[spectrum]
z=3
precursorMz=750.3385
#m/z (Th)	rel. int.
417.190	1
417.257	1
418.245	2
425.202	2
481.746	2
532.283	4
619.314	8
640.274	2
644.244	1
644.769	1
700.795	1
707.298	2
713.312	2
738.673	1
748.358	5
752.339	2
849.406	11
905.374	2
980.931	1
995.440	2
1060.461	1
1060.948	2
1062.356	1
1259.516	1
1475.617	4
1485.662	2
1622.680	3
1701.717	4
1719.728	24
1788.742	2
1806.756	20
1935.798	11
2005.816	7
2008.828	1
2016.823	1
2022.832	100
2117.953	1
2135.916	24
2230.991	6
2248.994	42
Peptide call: LLSESPFSC(cam)DELTESDNKR with a sodium ion in place of a proton (+21.982 Da); the site is not settled
Assignment confidence: probable, 90%
From protein: A-kinase anchor protein 4 (Akap4, Q60662) | Protein's organism: Mus musculus | Neutral mass: 2247.994 Da
Labelled peaks:
- 417.257: y3
- 425.202: y7(2+)
- 481.746: y8(2+)
- 532.283: y4
- 619.314: y5
- 748.358: y6
- 849.406: y7
- 1622.680: y13
- 1701.717: y14-H2O
- 1719.728: y14
- 1788.742: y15-H2O
- 1806.756: y15
- 1935.798: y16
- 2005.816: y17-NH3
- 2022.832: y17
- 2135.916: y18
- 2248.994: precursor

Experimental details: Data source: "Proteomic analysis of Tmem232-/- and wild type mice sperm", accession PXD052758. The sample was taken from Mus musculus. Conditions of this sample: material: sperm from caudal epididymis; time: 8 weeks old; multiplexed genotypes: Tmem232 knockout and wild type. The proteins had been digested by trypsin. The experiment used timsTOF Pro as its mass spectrometer. Fragment peaks have been charge-reduced to 1+ wherever their charge could be determined.